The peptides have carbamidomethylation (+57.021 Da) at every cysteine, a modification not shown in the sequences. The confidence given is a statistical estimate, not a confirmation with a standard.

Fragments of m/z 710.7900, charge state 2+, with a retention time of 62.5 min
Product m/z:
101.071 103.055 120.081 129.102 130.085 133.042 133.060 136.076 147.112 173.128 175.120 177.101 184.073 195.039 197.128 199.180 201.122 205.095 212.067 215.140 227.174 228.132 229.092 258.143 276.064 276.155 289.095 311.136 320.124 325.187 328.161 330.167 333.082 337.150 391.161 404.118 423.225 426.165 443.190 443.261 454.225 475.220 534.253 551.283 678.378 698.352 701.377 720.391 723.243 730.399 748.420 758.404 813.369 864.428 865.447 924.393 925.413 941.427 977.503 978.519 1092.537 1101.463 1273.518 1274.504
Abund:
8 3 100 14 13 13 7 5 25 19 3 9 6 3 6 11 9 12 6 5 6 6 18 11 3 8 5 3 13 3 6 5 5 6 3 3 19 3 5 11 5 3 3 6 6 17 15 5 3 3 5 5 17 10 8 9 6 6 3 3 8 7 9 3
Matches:
1. FGDCQDFQFEK, 90%
Modified residues: only the fixed ones
Calculated mass: 1419.5765 Da
Precursor error: -7.8 ppm
Cleavages seen: 10 of 10
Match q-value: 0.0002
Species: Saccharomyces cerevisiae
Precursor neutral mass: 1419.565 Da
Order taken from the database: none
Marked peaks: immonium Q 101.071; immonium F 120.081; y1-H2O 129.102; y1-NH3 130.085; immonium C(cam) 133.042; y1 147.112; a2 177.101; b2 205.095; y2-H2O 258.143; int. DC 276.064; y2 276.155; int. CQ 289.095; b3 320.124; int. QDF 391.161; y3 423.225; y4-NH3 534.253; y4 551.283; y5 698.352; b6 723.243; y6 813.369; y7 941.427; y8 1101.463; y10 1273.518

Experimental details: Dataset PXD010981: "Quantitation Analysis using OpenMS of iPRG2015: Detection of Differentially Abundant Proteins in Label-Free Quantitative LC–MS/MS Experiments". The analysed material came from Saccharomyces cerevisiae. Sample conditions: strain: S288c (ATCC 204508); material: tryptic digest of whole cells with spiked-in protein digests; spike-in mixture: sample 1. Digested with trypsin. Fragmentation: HCD; instrument: Q Exactive.